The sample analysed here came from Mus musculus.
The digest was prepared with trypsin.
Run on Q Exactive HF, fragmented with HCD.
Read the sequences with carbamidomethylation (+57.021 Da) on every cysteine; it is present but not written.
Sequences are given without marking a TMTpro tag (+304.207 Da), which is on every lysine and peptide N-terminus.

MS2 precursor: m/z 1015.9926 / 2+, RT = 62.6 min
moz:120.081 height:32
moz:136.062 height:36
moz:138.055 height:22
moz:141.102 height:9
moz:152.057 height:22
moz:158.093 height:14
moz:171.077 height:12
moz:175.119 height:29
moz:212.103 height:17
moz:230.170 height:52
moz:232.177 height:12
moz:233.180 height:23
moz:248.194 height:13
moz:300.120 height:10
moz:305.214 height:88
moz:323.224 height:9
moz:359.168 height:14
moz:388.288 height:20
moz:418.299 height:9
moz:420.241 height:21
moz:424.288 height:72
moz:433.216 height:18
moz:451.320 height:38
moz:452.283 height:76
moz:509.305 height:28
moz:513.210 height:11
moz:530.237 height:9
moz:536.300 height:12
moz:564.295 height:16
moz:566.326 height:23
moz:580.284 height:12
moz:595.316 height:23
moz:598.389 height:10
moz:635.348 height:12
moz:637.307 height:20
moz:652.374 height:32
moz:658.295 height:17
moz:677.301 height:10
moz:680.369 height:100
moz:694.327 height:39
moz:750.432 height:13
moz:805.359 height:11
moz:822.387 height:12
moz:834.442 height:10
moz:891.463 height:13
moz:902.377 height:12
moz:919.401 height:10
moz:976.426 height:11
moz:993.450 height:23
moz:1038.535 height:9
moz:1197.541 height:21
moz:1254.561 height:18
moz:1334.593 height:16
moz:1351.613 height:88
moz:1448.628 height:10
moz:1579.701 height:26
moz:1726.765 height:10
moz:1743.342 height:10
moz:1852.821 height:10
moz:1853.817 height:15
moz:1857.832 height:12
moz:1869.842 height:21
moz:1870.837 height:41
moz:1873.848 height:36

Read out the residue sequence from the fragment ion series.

The precursor ion (m/z 1015.9926, charge 2+) has a neutral mass of 2029.971 Da.

Reading the y ions from the C-terminus, with water plus a proton (19.018) as the start:
y1 175.119: +156.101 = R
y(n) 433.216: +258.097 = tentatively E + E
y(n) 580.284: +147.068 = F
y(n) 637.307: +57.023 = G
y(n) 694.327: +57.020 = G
y(n) 822.387: +128.060 = Q
y(n) 993.450: +171.063 = perhaps G + N (order unknown)
y(n) 1197.541: +204.091 = perhaps F + G (order unknown)
y(n) 1254.561: +57.020 = G
y(n) 1351.613: +97.052 = P
y(n) 1579.701: +228.088 = perhaps M + P, or N + N (order unknown)
Last y ion to whole peptide (MH+): 451.28 = F with the terminal +304.21

b ladder from the N-terminus, baseline proton = 1.007:
b1 452.283: +451.276 = F with the terminal +304.21
b2 509.305: +57.022 = G
b3 566.326: +57.021 = G
b4 680.369: +114.043 = N
b6 834.442: +154.073 = perhaps G + P (order unknown)
b7 891.463: +57.021 = G
b8 1038.535: +147.072 = F

Reading, N- to C-terminus: FGGNPGGF[gap 171.063]QGGF[gap 258.097]R (unresolved stretches are given as masses).

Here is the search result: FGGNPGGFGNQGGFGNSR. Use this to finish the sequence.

- GN: calculated 171.064, observed 171.063
- GNS: calculated 258.096, observed 258.097
Its calculated mass is 2029.968 Da, and the precursor gives 2029.971.

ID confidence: near certain, 99%
Fragment matches:
680.369 b4
305.214 tag ion
1351.613 y14
452.283 b1
424.288 a1
694.327 y7
120.081 immonium F
652.374 a4
175.119 y1
509.305 b2
1579.701 y17
993.450 y10
566.326 b3
1197.541 y12
637.307 y6
1254.561 y13
433.216 y4
212.103 int NP
1334.593 y14-NH3
158.093 y1-NH3
359.168 y3-NH3
891.463 b7
822.387 y8
580.284 y5
805.359 y8-NH3
976.426 y10-NH3
1448.628 y15-NH3
919.401 y9-NH3
834.442 b6
677.301 y7-NH3
1038.535 b8
530.237 int PGGFGN